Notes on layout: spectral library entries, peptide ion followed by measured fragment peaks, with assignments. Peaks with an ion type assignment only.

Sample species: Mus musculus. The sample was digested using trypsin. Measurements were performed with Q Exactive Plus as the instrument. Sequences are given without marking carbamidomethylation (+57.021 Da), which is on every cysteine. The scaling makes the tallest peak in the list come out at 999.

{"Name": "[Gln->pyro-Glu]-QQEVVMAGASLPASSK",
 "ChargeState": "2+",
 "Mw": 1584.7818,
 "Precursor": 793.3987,
 "peaks": {"129.102": [113, "y1-H2O"], "147.112": [75, "y1"], "229.117": [50, "EV internal"], "240.097": [416, "b2"], "352.113": [82, "b3-NH3"], "369.140": [750, "b3"], "440.211": [327, "a4"], "468.207": [779, "b4"], "489.265": [999, "y5"], "539.281": [66, "a5"], "567.274": [627, "b5"], "689.381": [108, "y7"], "760.413": [65, "y8"], "817.440": [474, "y9"], "888.484": [316, "y10"], "1019.523": [342, "y11"], "1118.579": [158, "y12"]}}
Estimated confidence: 0.99

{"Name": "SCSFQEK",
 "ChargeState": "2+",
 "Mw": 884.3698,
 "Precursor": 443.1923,
 "peaks": {"84.045": [276, "E-H2O immonium"], "84.081": [786, "K-NH3 immonium"], "101.071": [342, "Q immonium"], "102.055": [350, "E immonium"], "120.081": [195, "F immonium"], "129.102": [560, "y1-H2O"], "130.086": [220, "y1-NH3"], "133.043": [137, "C(cam) immonium"], "147.113": [436, "y1"], "220.074": [262, "a2"], "248.070": [416, "b2"], "258.145": [222, "y2-H2O"], "276.158": [271, "y2"], "363.165": [181, "SFQ internal"], "386.203": [214, "y3-H2O"], "387.187": [295, "y3-NH3"], "399.678": [104, "y6 2+"], "404.213": [189, "y3"], "492.208": [82, "SFQE internal"], "551.281": [245, "y4"], "638.313": [999, "y5"]}}
Estimated confidence: 0.99

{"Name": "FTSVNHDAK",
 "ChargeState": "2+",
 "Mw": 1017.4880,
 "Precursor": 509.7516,
 "peaks": {"72.081": [120, "V immonium"], "74.061": [69, "T immonium"], "84.081": [222, "K-NH3 immonium"], "87.056": [38, "N immonium"], "110.072": [155, "H immonium"], "120.081": [999, "F immonium"], "129.102": [254, "y1-H2O"], "130.087": [93, "y1-NH3"], "147.113": [215, "y1"], "201.123": [39, "y2-NH3"], "218.150": [236, "y2"], "221.128": [448, "a2"], "231.113": [114, "b2-H2O"], "249.124": [127, "b2"], "252.108": [44, "NH internal"], "253.093": [73, "HD internal"], "318.144": [85, "b3-H2O"], "333.178": [66, "y3"], "367.135": [77, "NHD internal"], "385.692": [67, "y7 2+"], "436.220": [67, "y8 2+"], "466.204": [32, "VNHD internal"], "470.234": [98, "y4"], "567.252": [42, "y5-NH3"], "584.277": [160, "y5"], "683.347": [100, "y6"], "752.366": [33, "y7-H2O"], "753.352": [73, "y7-NH3"], "770.385": [384, "y7"], "801.352": [42, "b7"], "871.428": [126, "y8"]}}
Estimated confidence: 0.99